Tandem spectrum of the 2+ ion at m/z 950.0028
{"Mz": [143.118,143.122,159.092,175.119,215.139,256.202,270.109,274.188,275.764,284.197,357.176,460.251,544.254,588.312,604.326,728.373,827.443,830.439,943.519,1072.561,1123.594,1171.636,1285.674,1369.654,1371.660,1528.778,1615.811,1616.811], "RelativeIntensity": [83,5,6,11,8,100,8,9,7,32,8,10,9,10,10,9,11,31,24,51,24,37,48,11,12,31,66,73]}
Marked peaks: 175.119: y1 +R, 274.188: y2 +V, 460.251: y4 +GE, 588.312: y5 +Q, 830.439: y7 +LE, 943.519: y8 +I, 1072.561: y9 +E, 1171.636: y10 +V, 1285.674: y11 +N, 1528.778: y13 +GW, 1615.811: y14 +S, 284.197: b2 +(+57.02)-LI, 728.373: b6, 827.443: b7 +V, 143.118: a1, 256.202: a2, 159.092: imm W, 1616.811: y14 isotope
Likeliest peptide: (+57.02)-LISGWNVEILEQGEVR, probability 60% or something unlisted, probability 40%
Observed mass: 1897.991 Da

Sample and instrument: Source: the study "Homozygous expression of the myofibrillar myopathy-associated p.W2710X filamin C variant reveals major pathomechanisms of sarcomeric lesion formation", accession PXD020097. Taxon: Mus musculus. Peptides were produced with trypsin as the protease. The peptides were measured on Q Exactive.